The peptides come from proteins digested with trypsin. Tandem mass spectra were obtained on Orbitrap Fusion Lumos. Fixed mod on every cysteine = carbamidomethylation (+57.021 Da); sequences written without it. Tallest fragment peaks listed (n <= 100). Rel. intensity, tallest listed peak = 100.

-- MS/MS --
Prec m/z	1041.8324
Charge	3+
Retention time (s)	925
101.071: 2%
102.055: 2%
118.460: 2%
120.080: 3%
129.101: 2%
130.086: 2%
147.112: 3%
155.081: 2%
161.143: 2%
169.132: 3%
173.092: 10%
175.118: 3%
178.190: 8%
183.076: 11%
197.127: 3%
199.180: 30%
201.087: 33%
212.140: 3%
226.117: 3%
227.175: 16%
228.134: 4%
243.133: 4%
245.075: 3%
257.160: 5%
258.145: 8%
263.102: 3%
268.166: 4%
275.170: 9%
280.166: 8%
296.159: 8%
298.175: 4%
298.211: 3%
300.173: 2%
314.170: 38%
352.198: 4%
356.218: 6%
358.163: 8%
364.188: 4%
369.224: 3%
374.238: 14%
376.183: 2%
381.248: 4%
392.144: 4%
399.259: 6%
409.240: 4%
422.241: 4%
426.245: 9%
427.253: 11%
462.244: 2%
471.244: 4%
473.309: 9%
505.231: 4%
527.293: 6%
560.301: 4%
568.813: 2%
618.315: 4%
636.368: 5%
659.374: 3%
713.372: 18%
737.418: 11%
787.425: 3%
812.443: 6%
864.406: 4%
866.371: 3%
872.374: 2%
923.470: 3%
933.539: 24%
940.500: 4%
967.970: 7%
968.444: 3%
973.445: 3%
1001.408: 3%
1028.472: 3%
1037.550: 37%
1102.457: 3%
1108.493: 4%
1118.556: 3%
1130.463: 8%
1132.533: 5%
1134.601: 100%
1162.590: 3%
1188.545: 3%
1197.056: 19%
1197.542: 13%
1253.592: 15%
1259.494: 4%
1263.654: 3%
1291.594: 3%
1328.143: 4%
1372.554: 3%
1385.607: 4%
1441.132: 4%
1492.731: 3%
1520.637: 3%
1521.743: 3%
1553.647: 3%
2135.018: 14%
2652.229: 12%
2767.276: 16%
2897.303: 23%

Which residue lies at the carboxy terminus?
Arginine (R)

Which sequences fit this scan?
LLEDFLEEAEREQEEEPPQVWTGPPR
Confidence in the match: 0.99

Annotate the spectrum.
y1 +R at 175.118, y3 +PP at 369.224, y4 +G at 426.245, y5 +T at 527.293, y6 +W at 713.372, y7 +V at 812.443, y8 +Q at 940.500, y9 +P at 1037.550, y10 +P at 1134.601, y11 +E at 1263.654, y13 +EE at 1521.743, y16 2+ +REQ at 967.970, y18 +AE at 2135.018, y19 2+ +E at 1132.533, y20 2+ +E at 1197.056, y21 2+ +L at 1253.592, y24 +EDF at 2897.303, b2 +LL at 227.175, b3 +E at 356.218, b4 +D at 471.244, b5 +F at 618.315, y3-NH3 at 352.198, y8-NH3 at 923.470, y8-NH3 2+ at 462.244, y20-NH3 2+ at 1188.545, b20-NH3 2+ at 1197.542, a2 at 199.180, int GP at 155.081, int EA-CO at 173.092, int EA-H2O at 183.076, int EA at 201.087, int PQ at 226.117, int QV at 228.134, int LE at 243.133, int ED at 245.075, int DF at 263.102, int LED at 358.163, int DFL at 376.183, int EDF at 392.144, int PPQV at 422.241, int LEDF at 505.231, immonium Q at 101.071, immonium E at 102.055, immonium F at 120.080

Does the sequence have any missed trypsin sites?
1 missed, following R11.

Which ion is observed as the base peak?
m/z 1134.601, ion y10, the last 10 residues (PPQVWTGPPR), charge 1+.

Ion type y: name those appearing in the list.
y1, y3, y4, y5, y6, y7, y8, y9, y10, y11, y13, y16, y18, y19, y20, y21 and y24.